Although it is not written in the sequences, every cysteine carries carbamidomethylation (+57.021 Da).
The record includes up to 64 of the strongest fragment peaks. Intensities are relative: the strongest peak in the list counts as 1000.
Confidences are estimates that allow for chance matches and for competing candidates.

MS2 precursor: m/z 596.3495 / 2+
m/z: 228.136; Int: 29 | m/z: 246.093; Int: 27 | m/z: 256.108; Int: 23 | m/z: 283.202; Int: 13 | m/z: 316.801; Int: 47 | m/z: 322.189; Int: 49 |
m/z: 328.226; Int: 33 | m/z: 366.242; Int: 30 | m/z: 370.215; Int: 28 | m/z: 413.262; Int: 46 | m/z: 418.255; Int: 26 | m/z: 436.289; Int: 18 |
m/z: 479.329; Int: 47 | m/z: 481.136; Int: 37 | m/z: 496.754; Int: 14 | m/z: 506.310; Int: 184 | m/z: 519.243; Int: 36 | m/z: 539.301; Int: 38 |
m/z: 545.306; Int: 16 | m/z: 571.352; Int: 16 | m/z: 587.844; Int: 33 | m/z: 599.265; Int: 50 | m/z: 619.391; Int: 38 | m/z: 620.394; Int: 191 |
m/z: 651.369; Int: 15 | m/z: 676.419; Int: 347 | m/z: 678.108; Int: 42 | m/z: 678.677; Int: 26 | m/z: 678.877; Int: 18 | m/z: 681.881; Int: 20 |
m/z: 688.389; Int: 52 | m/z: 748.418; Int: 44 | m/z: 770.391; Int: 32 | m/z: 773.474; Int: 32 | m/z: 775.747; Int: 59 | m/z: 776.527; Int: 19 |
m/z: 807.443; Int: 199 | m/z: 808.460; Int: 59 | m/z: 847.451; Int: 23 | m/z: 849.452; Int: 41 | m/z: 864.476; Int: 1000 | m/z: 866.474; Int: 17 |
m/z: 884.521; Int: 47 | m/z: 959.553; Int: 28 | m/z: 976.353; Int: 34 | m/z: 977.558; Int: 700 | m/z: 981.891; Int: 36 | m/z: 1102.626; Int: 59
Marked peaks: 246.093 -> GMG internal, 322.189 -> y2, 328.226 -> b3, 506.310 -> y4, 587.844 -> parent-NH3 2+, 619.391 -> y5, 676.419 -> y6, 807.443 -> y7, 847.451 -> y8-NH3, 864.476 -> y8, 977.558 -> y9
Sequences that fit: {"TLLGMGLALFR": "99%"}
Modified residues: none | Formula: C55H94N14O13S | Theoretical neutral mass: 1190.6846 Da | Explained intensity: 66% | Protein: Serum paraoxonase/arylesterase 1 (PON1, P27169) | Position in protein: 8-18 | Peptide ends: one end was not made by the enzyme

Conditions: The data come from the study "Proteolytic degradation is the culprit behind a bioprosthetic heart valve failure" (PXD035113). Biological source: Homo sapiens. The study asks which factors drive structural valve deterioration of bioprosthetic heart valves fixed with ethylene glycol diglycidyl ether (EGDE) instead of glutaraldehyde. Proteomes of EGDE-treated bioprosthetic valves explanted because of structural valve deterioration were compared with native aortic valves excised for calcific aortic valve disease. Proteins were cut into peptides with trypsin. Note that the instrument was maXis.